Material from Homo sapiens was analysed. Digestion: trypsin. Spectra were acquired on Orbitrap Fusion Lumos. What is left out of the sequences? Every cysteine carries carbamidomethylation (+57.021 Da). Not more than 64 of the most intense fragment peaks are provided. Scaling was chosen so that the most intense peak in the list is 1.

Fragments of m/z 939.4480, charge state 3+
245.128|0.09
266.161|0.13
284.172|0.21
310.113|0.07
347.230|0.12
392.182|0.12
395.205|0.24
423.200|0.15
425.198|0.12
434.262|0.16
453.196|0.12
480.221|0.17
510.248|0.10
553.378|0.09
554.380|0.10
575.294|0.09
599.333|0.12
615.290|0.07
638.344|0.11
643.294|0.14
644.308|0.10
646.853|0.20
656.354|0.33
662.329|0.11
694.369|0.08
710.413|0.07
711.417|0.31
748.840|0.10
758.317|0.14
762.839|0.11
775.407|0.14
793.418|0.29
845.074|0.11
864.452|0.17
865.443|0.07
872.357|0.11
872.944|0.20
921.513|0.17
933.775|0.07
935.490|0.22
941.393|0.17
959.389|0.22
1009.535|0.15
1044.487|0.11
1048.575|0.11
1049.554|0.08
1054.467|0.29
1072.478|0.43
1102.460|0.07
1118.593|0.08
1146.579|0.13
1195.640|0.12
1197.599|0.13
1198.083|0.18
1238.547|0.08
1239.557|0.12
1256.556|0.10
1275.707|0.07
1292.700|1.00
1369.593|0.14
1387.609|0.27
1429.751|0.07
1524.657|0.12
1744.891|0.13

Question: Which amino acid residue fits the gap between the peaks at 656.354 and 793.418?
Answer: The distance between the peaks is 137.064, which fits the residue mass of histidine (H), 137.059.

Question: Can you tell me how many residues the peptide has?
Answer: 26 amino acid residues.

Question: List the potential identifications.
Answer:
  LGDHGYDNSLPSMHPFLAAHGPAFHK | 99%

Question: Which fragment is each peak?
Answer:
1292.700 y12
1072.478 b10
656.354 y6
793.418 y7
1054.467 b10-H2O
1387.609 b13
395.205 a4
959.389 b9
935.490 y9
284.172 y2
872.944 y16 2+
646.853 y12 2+
480.221 b5
864.452 y8
941.393 b9-H2O
423.200 b4
643.294 b6
1369.593 b13-H2O
758.317 b7
266.161 y2-H2O
1197.599 y22 2+
1744.891 y16
453.196 internal-PSMH
1524.657 b14
1239.557 b12-H2O isotope
599.333 y5
1195.640 y11
638.344 y12-NH3 2+
1048.575 y10
872.357 b8
762.839 b14 2+
1044.487 a10
1256.556 b12
245.128 internal-PF
1238.547 b12-H2O
1429.751 y13
933.775 precursor-NH3 3+
615.290 a6

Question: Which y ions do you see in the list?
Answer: y2, y5, y6, y7, y8, y9, y10, y11, y12, y13, y16 and y22.

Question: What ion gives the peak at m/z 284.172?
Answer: m/z 284.172: y2, the last 2 residues (HK), charge 1+.

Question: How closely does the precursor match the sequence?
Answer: The calculated m/z comes out at 939.4502, for an error of -2.4 ppm.

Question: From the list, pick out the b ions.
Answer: b4, b5, b6, b7, b8, b9, b10, b12, b13 and b14.